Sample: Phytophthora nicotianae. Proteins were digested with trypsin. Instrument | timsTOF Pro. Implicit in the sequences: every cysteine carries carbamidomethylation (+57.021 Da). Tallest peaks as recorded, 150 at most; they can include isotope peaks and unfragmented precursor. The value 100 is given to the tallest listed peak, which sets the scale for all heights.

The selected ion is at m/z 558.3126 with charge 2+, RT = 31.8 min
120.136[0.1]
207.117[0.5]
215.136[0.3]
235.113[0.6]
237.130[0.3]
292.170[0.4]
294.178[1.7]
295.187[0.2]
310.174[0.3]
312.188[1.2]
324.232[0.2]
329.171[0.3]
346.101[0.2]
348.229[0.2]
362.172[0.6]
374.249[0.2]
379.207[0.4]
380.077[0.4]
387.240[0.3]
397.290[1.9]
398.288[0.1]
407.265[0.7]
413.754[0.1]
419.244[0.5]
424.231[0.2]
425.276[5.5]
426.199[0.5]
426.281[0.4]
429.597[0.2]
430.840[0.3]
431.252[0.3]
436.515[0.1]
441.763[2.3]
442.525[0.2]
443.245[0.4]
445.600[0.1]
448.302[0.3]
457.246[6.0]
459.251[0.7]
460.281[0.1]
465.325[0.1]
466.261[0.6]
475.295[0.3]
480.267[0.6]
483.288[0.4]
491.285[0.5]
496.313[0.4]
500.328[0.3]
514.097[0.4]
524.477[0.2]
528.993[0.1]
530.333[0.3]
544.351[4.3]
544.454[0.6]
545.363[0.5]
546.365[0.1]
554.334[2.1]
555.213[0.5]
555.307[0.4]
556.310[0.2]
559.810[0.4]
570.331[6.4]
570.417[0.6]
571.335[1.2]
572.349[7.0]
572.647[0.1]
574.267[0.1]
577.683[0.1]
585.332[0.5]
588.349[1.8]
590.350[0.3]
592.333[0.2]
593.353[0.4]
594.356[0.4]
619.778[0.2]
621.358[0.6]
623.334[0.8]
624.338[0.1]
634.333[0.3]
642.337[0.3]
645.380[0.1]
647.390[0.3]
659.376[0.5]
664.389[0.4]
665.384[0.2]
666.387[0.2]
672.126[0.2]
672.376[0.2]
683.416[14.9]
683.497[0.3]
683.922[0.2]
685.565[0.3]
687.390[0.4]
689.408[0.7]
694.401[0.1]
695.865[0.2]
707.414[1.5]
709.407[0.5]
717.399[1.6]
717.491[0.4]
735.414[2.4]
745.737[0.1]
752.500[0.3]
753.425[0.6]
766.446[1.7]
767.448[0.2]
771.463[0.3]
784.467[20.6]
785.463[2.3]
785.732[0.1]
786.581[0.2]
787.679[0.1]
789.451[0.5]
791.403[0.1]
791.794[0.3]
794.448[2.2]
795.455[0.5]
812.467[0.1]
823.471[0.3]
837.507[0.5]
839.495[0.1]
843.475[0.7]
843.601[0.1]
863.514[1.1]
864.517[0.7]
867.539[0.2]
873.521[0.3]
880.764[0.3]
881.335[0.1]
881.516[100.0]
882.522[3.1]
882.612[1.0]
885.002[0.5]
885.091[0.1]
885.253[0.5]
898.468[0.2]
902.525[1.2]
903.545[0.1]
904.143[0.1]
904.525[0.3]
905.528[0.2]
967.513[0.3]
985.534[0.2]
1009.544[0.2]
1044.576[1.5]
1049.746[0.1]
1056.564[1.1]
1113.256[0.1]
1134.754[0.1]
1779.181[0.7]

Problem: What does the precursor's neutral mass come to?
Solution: A neutral mass of 1114.611 Da follows from (m/z − 1.00728) × 2.

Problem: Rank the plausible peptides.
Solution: AYPTILFYK
Est. probability: 99%

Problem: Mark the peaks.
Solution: 310.174 [y2 +YK] | 457.246 [y3 +F] | 570.331 [y4 +L] | 683.416 [y5 +I] | 784.467 [y6 +T] | 881.516 [y7 +P] | 1044.576 [y8 +Y] | 659.376 [b6] | 766.446 [y6-18] | 863.514 [y7-18] | 362.172 [internal YPT] | 425.276 [internal PTIL] | 475.295 [internal TILF] | 572.349 [internal PTILF] | 735.414 [internal PTILFY] | 426.281 [internal PTIL iso1] | 571.335 [y4 iso1] | 767.448 [y6-18 iso1] | 864.517 [y7-18 iso1] | 882.522 [y7 iso1]

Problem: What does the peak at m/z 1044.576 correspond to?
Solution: The ion y8 gives the peak at m/z 1044.576; it corresponds to the last 8 residues (YPTILFYK), charge 1+.